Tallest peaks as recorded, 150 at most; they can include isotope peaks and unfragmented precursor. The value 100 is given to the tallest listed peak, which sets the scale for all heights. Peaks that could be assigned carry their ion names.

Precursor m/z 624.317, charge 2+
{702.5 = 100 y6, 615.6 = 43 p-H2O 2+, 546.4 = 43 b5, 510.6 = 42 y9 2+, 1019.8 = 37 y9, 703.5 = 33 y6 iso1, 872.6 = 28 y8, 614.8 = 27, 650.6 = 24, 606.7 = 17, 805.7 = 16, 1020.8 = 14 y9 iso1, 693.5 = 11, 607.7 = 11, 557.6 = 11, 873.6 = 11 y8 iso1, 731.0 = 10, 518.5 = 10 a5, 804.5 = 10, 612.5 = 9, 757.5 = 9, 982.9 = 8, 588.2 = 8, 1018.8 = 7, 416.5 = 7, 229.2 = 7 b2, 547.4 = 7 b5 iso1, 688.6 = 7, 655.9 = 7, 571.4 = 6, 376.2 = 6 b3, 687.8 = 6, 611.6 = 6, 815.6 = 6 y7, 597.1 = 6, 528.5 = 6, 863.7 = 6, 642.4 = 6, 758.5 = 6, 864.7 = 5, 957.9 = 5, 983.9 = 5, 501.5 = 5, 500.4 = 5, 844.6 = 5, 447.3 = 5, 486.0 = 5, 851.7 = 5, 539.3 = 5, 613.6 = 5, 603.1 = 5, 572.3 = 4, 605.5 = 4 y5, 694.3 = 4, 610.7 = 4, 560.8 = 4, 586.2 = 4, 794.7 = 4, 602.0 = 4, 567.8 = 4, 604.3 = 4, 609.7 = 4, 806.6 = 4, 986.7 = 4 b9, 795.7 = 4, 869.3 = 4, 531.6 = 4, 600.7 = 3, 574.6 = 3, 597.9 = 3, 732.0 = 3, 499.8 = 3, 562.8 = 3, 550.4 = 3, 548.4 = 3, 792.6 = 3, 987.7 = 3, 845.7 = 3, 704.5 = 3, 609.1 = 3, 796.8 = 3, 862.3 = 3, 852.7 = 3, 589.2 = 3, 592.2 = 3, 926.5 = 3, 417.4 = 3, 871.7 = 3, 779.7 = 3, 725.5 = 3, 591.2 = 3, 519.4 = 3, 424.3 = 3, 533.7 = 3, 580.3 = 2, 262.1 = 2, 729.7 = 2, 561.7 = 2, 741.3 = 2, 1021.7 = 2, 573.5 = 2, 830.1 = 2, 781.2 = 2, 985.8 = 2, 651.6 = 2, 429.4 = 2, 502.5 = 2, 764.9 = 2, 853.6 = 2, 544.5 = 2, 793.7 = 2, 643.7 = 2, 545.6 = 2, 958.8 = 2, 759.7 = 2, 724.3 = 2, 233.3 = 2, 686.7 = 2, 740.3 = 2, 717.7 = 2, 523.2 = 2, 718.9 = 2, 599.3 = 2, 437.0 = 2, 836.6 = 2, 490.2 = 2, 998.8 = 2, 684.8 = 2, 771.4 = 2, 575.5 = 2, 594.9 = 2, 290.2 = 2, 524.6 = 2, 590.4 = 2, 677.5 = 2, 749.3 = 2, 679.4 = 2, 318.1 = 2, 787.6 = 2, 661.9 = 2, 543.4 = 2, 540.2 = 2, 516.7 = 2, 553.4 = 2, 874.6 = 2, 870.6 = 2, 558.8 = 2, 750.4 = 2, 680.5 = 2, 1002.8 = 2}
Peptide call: VEFGLPDLDSR (0.99)
Mods: none | Share of listed intensity explained: 41% | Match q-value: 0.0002 | Neutral mass: 1246.619 Da | Order not fixed by the main ion series: V1-E2, D7-D9, S10-R11

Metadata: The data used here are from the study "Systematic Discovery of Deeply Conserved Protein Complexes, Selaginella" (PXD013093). The sample was taken from Selaginella moellendorffii. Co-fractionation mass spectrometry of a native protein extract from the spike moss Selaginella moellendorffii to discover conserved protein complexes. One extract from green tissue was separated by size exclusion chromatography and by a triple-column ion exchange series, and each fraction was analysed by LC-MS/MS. Recorded for this sample: run type: fraction series; material: green tissue; extract: native protein extract, size exclusion chromatography; fraction: SEC fraction 05. Enzyme: trypsin. The data come from Orbitrap Fusion Lumos. Fragments were measured at unit resolution, so match them within 0.5 m/z.